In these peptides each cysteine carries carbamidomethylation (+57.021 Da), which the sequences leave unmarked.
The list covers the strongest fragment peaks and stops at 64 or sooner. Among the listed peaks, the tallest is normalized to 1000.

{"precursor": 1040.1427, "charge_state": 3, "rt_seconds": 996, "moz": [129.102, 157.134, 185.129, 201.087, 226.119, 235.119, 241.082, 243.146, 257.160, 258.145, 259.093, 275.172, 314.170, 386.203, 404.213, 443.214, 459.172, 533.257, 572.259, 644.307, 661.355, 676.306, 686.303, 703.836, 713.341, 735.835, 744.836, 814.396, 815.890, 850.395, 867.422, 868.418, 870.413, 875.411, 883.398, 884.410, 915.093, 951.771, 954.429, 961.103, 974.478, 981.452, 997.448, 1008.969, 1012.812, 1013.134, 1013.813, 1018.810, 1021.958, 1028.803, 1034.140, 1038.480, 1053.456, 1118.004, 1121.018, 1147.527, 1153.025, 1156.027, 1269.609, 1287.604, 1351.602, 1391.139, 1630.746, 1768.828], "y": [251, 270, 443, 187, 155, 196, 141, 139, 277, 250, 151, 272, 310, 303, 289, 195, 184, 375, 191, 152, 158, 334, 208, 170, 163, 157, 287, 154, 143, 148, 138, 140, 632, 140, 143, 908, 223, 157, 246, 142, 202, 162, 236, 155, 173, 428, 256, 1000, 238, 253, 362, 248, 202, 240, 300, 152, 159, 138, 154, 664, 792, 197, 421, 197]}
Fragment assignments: 275.172 is y2 +QK, 404.213 is y3 +E, 533.257 is y4 +E, 661.355 is y5 +K, 1038.480 is y8 +TEM[+15.9949], 1351.602 is y11 +PTD, 676.306 is y11++, 744.836 is y12++ +H, 1053.456 is y19++, 1153.025 is y21++ +AK, 185.129 is b2 +LA, 314.170 is b3 +E, 443.214 is b4 +E, 572.259 is b5 +E, 686.303 is b6 +N, 814.396 is b7 +K, 1630.746 is b16, 815.890 is b16++, 884.410 is b17++ +H, 1156.027 is b22++, 129.102 is y1-H2O, 257.160 is y2-H2O, 258.145 is y2-NH3, 386.203 is y3-H2O, 974.478 is y8-CH4SO, 1287.604 is y11-CH4SO, 644.307 is y11-CH4SO++, 735.835 is y12-H2O++, 1121.018 is y21-CH4SO++, 867.422 is b8-H2O, 868.418 is b8-NH3, 875.411 is b17-H2O++, 1147.527 is b22-NH3++, 157.134 is a2, 1018.810 is prec-CH4SO+++, 1034.140 is prec-H2O+++, 201.087 is internal AE, 235.119 is internal HP, 241.082 is internal EE-H2O, 243.146 is internal NK, 259.093 is internal EE, 459.172 is internal AEEE
Putative peptide: LAEEENKAKAEASSGDHPTDTEM[+15.9949]KEEQK
Match probability: 99%
Formula: C126H204N36O54S
Theoretical neutral mass: 3117.4044 Da
Precursor mass error: +0.6 ppm
Backbone bonds with an ion: 15 of 27
Taxon: Homo sapiens
Order not fixed by the main ion series: L1-A2, A8-K9, A10-D16, P18-D20, T21-E22, Q27-K28

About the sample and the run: Sampled organism(s): Homo sapiens. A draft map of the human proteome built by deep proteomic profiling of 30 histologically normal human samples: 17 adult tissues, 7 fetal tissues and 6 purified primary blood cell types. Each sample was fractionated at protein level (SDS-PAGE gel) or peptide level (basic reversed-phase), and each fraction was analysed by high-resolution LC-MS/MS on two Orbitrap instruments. Sample details: clinical group: histologically normal; time: fetal; material: ovary; extract: basic reversed-phase peptide fractionation; method: basic reversed-phase fractionation, LTQ Orbitrap Elite; fraction: 04. The proteins were cleaved with trypsin. Fragmentation: HCD.